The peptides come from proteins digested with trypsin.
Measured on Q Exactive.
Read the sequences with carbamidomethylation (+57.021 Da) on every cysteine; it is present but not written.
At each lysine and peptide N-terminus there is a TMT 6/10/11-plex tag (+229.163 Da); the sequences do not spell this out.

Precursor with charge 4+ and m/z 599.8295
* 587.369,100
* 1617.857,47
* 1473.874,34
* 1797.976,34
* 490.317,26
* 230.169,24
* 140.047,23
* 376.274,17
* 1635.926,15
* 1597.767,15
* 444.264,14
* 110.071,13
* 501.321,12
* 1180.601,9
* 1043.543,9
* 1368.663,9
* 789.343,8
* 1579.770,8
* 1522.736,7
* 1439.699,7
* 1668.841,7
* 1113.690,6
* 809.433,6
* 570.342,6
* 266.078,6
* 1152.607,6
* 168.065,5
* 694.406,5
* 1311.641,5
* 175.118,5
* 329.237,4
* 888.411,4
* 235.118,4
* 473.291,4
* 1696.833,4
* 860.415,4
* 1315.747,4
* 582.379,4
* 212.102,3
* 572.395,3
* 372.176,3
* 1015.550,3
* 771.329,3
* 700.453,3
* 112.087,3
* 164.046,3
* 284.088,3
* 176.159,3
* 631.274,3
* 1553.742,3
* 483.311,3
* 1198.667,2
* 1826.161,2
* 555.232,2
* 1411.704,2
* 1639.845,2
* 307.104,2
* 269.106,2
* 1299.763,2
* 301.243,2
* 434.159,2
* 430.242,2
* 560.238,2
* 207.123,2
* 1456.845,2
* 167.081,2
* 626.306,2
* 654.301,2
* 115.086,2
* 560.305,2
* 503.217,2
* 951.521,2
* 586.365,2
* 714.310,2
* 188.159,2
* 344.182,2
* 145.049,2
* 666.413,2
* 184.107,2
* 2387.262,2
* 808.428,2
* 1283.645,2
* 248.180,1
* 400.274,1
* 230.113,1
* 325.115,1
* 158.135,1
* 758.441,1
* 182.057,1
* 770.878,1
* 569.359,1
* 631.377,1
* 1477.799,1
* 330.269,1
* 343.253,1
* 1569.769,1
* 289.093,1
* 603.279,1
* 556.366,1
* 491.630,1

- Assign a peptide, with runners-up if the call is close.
  1. VDLHDPHHMGATGVIPNK (confidence 0.99)

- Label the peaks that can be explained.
  587.37 = y3 | 490.32 = y2 | 230.17 = cleaved tag | 376.27 = y1 | 1597.77 = b13 | 444.26 = b2 | 110.07 = immonium H | 1180.60 = b8 | 1043.54 = b7 | 1368.66 = b10 | 1579.77 = b13-H2O | 1522.74 = b12-H2O | 1439.70 = b11 | 1668.84 = a14 | 809.43 = b5 | 570.34 = y3-NH3 | 1152.61 = a8 | 694.41 = b4 | 1311.64 = b9 | 329.24 = b1 | 235.12 = int. PH | 473.29 = y2-NH3 | 1696.83 = b14 | 212.10 = int. PN | 372.18 = int. PHH | 1015.55 = a7 | 700.45 = y4 | 631.27 = int. PHHMGA | 1198.67 = y10-H2O | 1411.70 = a11 | 269.11 = int. HM | 301.24 = a1 | 560.24 = int. PHHMG | 207.12 = int. PH-CO | 503.22 = int. PHHM | 666.41 = a4 | 184.11 = int. PN-CO | 1283.65 = a9 | 230.11 = int. GAT | 770.88 = b12++ | 569.36 = y3-H2O | 1569.77 = a13

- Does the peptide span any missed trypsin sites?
  It has none.

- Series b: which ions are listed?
  b1, b2, b4, b5, b7, b8, b9, b10, b11, b12, b13 and b14.

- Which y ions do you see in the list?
  y1, y2, y3 and y4.